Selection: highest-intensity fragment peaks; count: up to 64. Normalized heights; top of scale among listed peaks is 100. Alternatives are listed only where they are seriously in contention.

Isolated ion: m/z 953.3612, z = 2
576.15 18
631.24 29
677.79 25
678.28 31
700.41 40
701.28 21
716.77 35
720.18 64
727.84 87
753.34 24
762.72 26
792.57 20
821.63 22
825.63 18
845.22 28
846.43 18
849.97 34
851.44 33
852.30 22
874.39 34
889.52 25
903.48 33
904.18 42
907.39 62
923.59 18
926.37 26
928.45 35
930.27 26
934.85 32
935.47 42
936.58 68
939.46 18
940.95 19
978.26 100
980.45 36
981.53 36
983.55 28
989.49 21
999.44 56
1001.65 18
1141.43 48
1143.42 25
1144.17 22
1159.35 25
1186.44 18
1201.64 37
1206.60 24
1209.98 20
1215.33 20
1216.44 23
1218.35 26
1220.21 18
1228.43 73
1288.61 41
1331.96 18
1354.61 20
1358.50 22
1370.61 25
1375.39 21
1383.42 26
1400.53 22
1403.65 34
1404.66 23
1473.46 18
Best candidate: GAASEDFSYADEDDEER - high, 99%
Chemical formula: C77H108N20O37
Calculated mass: 1904.7184 Da
Precursor mass error: -5.5 ppm
Matched intensity: 24%
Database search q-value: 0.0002
Precursor neutral mass: 1904.708 Da
Ion assignments:
576.15 18 n/a
631.24 29 n/a
677.79 25 n/a
678.28 31 b7
700.41 40 n/a
701.28 21 n/a
716.77 35 n/a
720.18 64 n/a
727.84 87 n/a
753.34 24 n/a
762.72 26 n/a
792.57 20 n/a
821.63 22 n/a
825.63 18 n/a
845.22 28 n/a
846.43 18 n/a
849.97 34 n/a
851.44 33 n/a
852.30 22 n/a
874.39 34 n/a
889.52 25 y15++
903.48 33 n/a
904.18 42 n/a
907.39 62 y7
923.59 18 n/a
926.37 26 n/a
928.45 35 b9
930.27 26 n/a
934.85 32 n/a
935.47 42 n/a
936.58 68 n/a
939.46 18 n/a
940.95 19 n/a
978.26 100 y8
980.45 36 n/a
981.53 36 n/a
983.55 28 n/a
989.49 21 n/a
999.44 56 b10
1001.65 18 n/a
1141.43 48 y9
1143.42 25 n/a
1144.17 22 n/a
1159.35 25 n/a
1186.44 18 n/a
1201.64 37 n/a
1206.60 24 n/a
1209.98 20 n/a
1215.33 20 n/a
1216.44 23 n/a
1218.35 26 n/a
1220.21 18 n/a
1228.43 73 y10
1288.61 41 n/a
1331.96 18 n/a
1354.61 20 n/a
1358.50 22 b13
1370.61 25 n/a
1375.39 21 y11
1383.42 26 n/a
1400.53 22 n/a
1403.65 34 n/a
1404.66 23 n/a
1473.46 18 b14

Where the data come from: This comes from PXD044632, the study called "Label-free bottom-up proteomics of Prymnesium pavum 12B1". The sample is from Prymnesium parvum. Proteins were digested with trypsin. The instrument in this experiment was Orbitrap Fusion; ions were fragmented by CID. Low-resolution MS/MS; allow 0.5 m/z on fragment masses.